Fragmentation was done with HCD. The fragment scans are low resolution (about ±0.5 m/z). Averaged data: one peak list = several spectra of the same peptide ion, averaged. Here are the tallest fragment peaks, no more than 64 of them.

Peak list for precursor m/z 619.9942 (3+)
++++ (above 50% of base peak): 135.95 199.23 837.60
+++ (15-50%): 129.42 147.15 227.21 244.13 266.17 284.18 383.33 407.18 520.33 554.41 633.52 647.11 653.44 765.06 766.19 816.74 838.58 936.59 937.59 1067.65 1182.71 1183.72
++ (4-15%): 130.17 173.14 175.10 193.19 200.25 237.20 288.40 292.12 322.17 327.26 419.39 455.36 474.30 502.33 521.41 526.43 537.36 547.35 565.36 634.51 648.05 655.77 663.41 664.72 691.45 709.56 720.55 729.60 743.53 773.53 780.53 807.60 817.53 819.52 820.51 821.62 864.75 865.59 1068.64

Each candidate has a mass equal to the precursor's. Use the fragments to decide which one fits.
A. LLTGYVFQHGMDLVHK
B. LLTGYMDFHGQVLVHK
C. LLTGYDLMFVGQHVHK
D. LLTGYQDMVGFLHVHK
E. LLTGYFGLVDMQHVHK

Result: D, LLTGYQDMVGFLHVHK. Count the b and y ions that match: 9 for A, 8 for B, 10 for C, 15 for D and 10 for E.

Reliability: firm, 99%
What each peak is:
- 135.95: imm(Y)
- 147.15: y1
- 199.23: a2
- 227.21: b2
- 266.17: y2-H2O
- 284.18: y2
- 383.33: y3
- 419.39: y7^2
- 502.33: y4-H2O or b9-H2O^2
- 520.33: y4
- 521.41: y4 M+1
- 633.52: y5
- 647.11: y11-H2O^2
- 655.77: y11^2
- 729.60: b13-H2O^2
- 766.19: y13^2
- 773.53: b7-H2O
- 780.53: y6
- 807.60: y14-H2O^2
- 816.74: y14^2
- 819.52: y7-H2O
- 837.60: y7
- 838.58: y7 M+1
- 936.59: y8
- 937.59: y8 M+1
- 1067.65: y9
- 1068.64: y9 M+1
- 1182.71: y10
- 1183.72: y10 M+1